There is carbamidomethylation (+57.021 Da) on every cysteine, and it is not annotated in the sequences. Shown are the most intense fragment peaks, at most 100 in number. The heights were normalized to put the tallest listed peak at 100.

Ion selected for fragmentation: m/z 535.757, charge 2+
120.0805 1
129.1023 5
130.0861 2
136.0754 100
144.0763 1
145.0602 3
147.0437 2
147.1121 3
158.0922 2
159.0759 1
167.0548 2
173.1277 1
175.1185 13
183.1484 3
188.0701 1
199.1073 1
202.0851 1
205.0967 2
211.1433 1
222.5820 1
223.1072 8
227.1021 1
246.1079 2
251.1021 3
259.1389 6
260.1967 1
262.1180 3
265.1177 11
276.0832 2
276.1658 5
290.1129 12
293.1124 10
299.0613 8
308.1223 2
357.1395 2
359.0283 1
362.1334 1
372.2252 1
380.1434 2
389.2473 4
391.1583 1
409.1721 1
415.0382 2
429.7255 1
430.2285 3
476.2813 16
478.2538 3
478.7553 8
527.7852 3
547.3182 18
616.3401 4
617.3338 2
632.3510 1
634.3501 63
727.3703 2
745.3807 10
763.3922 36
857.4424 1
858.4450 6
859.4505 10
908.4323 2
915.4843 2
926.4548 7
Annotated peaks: Y immonium at 136.0754, b2 at 145.0602, y1-NH3 at 158.0922, int(SA) at 159.0759, y1 at 175.1185, int(SY-CO) at 223.1072, int(SAS) at 246.1079, int(SY) at 251.1021, y2-NH3 at 259.1389, int(YE-CO) at 265.1177, y2 at 276.1658, b3-H2O at 290.1129, int(YE) at 293.1124, b3 at 308.1223, int(SYE-H2O) at 362.1334, y3-NH3 at 372.2252, int(SYE) at 380.1434, y3 at 389.2473, y4 at 476.2813, y5 at 547.3182, y6-H2O at 616.3401, y6 at 634.3501, y7-H2O at 745.3807, y7 at 763.3922, y8 at 926.4548
Candidate peptides:
1. GSYESASITR - 99%
Modifications: none | Molecular formula: C44H71N13O18 | Calculated monoisotopic mass: 1069.5040 Da | Matched intensity: 79% | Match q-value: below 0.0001 | Species: Mus musculus | Precursor neutral mass: 1069.499 Da | Order not fixed by the main ion series: G1-S2

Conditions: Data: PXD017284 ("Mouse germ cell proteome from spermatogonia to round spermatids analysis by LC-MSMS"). In terms of species, the sample is from Mus musculus. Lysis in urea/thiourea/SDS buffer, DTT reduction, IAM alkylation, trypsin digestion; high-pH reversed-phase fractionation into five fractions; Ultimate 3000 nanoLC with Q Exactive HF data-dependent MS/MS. Sample conditions: material: male germ cells; time: round spermatids; fraction: fraction 1. Enzymatic digestion was performed using trypsin. Instrument: Q Exactive HF, HCD.